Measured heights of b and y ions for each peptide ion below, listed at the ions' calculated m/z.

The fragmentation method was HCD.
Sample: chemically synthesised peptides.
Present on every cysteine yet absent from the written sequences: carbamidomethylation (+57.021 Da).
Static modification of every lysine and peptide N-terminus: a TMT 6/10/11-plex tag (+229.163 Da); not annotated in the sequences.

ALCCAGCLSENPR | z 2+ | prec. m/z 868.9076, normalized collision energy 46
175.12/48.0 "y1"
272.17/48.0 "y2"
301.21/100.0 "b1"
358.19/2.0 "y6²⁺"
386.21/18.0 "y3"
414.29/40.0 "b2"
438.21/1.0 "y7²⁺"
515.26/5.0 "y4"
574.32/29.0 "b3"
602.29/6.0 "y5"
715.37/5.0 "y6"
734.35/26.0 "b4"
805.39/15.0 "b5"
862.41/19.0 "b6"
932.43/7.0 "y8"
1003.46/3.0 "y9"
1022.44/9.0 "b7"
1135.53/3.0 "b8"
1163.49/2.0 "y10"
1323.52/2.0 "y11"

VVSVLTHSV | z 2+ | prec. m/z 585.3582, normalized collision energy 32
205.12/8.0 "y2"
329.24/12.0 "b1"
342.18/43.0 "y3"
428.31/11.0 "b2"
443.22/15.0 "y4"
483.30/51.0 "b7²⁺"
515.34/12.0 "b3"
526.82/75.0 "b8²⁺"
556.31/3.0 "y5"
614.41/38.0 "b4"
727.49/59.0 "b5"
742.41/1.0 "y7"
828.54/100.0 "b6"
841.48/2.0 "y8"
965.60/1.0 "b7"

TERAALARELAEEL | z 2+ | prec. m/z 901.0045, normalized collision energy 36
132.10/12.0 "y1"
331.22/16.0 "b1"
460.26/28.0 "b2"
549.83/36.0 "b8²⁺"
614.35/40.0 "b9²⁺"
616.36/28.0 "b3"
670.90/16.0 "b10²⁺"
671.38/52.0 "y12²⁺"
706.41/24.0 "b11²⁺"
735.90/12.0 "y13²⁺"
758.44/12.0 "b5"
770.94/72.0 "b12²⁺"
835.46/100.0 "b13²⁺"
859.45/12.0 "y7"
930.49/12.0 "y8"
1114.61/12.0 "y10"
1185.65/28.0 "y11"

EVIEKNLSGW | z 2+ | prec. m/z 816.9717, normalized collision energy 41
205.10/6.0 "y1"
262.12/4.0 "y2"
349.15/1.0 "y3"
359.21/100.0 "b1"
458.28/80.0 "b2"
529.34/13.0 "b5²⁺"
571.37/50.0 "b3"
586.36/44.0 "b6²⁺"
642.90/8.0 "b7²⁺"
686.42/11.0 "b8²⁺"
700.41/46.0 "b4"
714.93/4.0 "b9²⁺"
933.54/14.0 "y6"
1062.58/9.0 "y7"
1171.71/3.0 "b6"
1175.66/6.0 "y8"
1274.73/6.0 "y9"

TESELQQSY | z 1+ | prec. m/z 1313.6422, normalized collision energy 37
182.08/3.0 "y1"
269.11/4.0 "y2"
331.22/24.0 "b1"
460.26/43.0 "b2"
547.29/33.0 "b3"
676.34/100.0 "b4"
789.42/34.0 "b5"
917.48/21.0 "b6"